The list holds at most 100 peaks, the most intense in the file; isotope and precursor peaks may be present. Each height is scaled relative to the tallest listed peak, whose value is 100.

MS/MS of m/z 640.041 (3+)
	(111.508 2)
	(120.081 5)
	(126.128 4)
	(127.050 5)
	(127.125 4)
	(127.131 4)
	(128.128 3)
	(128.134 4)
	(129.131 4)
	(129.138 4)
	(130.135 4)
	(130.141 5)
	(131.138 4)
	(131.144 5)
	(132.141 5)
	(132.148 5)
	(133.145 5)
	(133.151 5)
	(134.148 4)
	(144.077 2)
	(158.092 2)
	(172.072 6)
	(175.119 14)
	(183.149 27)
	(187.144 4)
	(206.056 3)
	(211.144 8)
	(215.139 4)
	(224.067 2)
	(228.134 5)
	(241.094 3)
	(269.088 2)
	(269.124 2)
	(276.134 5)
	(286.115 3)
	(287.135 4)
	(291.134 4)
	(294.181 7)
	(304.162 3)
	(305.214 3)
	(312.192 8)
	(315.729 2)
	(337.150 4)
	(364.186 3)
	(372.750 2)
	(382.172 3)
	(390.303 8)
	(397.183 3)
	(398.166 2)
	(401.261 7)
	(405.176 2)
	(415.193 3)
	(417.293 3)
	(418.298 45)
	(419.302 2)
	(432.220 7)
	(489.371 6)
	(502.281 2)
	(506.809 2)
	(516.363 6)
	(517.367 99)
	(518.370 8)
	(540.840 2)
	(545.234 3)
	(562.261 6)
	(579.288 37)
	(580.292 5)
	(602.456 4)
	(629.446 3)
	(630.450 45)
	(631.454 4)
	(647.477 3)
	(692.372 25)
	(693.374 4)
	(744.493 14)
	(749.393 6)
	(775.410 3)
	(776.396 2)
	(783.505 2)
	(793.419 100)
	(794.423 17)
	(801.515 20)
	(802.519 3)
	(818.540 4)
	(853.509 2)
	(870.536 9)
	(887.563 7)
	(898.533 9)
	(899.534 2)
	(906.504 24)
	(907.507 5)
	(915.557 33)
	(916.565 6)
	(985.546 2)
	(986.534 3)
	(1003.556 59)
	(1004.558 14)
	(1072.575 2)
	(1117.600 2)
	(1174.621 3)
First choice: (+304.21)-LVINGNPITIFQER, 99%
Modifications: a TMTpro tag on the N-terminus
Formula: C81[13C]7H145N21[15N]2O24
Share of listed intensity explained: 90%
Bonds covered: 13 of 13
Protein match: Glyceraldehyde-3-phosphate dehydrogenase (GAPDH, P04406)
Species: Homo sapiens
Residues the ladder does not order: none
Interpreted peaks: y1 (175.119) | y2 (304.162) | y3 (432.220) | y4 (579.288) | y5 (692.372) | y6 (793.419) | y7 (906.504) | y8 (1003.556) | y8(2+) (502.281) | y9 (1117.600) | y10 (1174.621) | b1 (418.298) | b2 (517.367) | b3 (630.450) | b4 (744.493) | b5 (801.515) | b6 (915.557) | y1-17 (158.092) | y2-17 (287.135) | y3-17 (415.193) | y4-17 (562.261) | y6-18 (775.410) | y6-17 (776.396) | y8-18 (985.546) | y8-17 (986.534) | b5-18 (783.505) | b6-17 (898.533) | a1 (390.303) | a2 (489.371) | a3 (602.456) | a6 (887.563) | int NG-28 (144.077) | int NG (172.072) | int PI-28 (183.149) | int IT-28 (187.144) | int PI (211.144) | int IT (215.139) | int IN (228.134) | int GNP (269.124) | int FQ (276.134) | int NGN (286.115) | int PIT-18 (294.181) | int PIT (312.192) | int FQE (405.176) | Imm-F (120.081) | cleaved tag (305.214) | reporter ion (126.128) | reporter ion (127.125) | reporter ion (127.131) | reporter ion (128.128) | reporter ion (128.134) | reporter ion (129.131) | reporter ion (129.138) | reporter ion (130.135) | reporter ion (130.141) | reporter ion (131.138) | reporter ion (131.144) | reporter ion (132.141) | reporter ion (132.148) | reporter ion (133.145) | reporter ion (133.151) | reporter ion (134.148) | b1 M+1 (419.302) | b2 M+1 (518.370) | y4 M+1 (580.292) | b3 M+1 (631.454) | y5 M+1 (693.374) | y6 M+1 (794.423) | b5 M+1 (802.519) | b6-17 M+1 (899.534) | y7 M+1 (907.507) | b6 M+1 (916.565) | y8 M+1 (1004.558)

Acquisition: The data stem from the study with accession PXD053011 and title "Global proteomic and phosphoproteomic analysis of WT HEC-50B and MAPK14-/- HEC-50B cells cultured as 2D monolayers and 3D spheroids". The sample under study is from Homo sapiens. Conditions of this sample: strain: HEC-50B; material: cells; time: 12 days culture; extract: phosphopeptides (Fe-NTA enrichment); mixed conditions: wild type and MAPK14 knockout, 2D monolayer and 3D spheroid; fraction: 1. Digestion protease: trypsin. Tandem mass spectra were obtained on Orbitrap Exploris 480 by means of HCD fragmentation.